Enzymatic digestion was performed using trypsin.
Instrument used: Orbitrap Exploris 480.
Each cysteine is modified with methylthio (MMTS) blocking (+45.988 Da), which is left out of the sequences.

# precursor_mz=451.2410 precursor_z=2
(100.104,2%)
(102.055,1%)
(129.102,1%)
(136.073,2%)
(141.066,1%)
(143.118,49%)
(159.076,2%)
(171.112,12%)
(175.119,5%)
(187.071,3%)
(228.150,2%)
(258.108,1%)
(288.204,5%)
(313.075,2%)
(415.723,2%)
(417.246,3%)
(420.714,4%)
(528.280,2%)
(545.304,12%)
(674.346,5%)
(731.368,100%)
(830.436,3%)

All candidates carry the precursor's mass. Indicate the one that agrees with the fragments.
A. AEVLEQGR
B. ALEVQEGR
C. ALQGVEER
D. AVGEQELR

D
Totals of matched b and y ions: 3 for A, 3 for B, 3 for C and 9 for D.

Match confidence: secure
Fragment ions:
731.37: y(6)
143.12: a(2)
171.11: b(2)
545.30: y(4)
175.12: y(1)
674.35: y(5)
288.20: y(2)
830.44: y(7)
417.25: y(3)
187.07: int(GE)
415.72: y(7)^2
528.28: y(4)-NH3
159.08: int(GE-CO)
102.06: immonium E
258.11: int(EQ)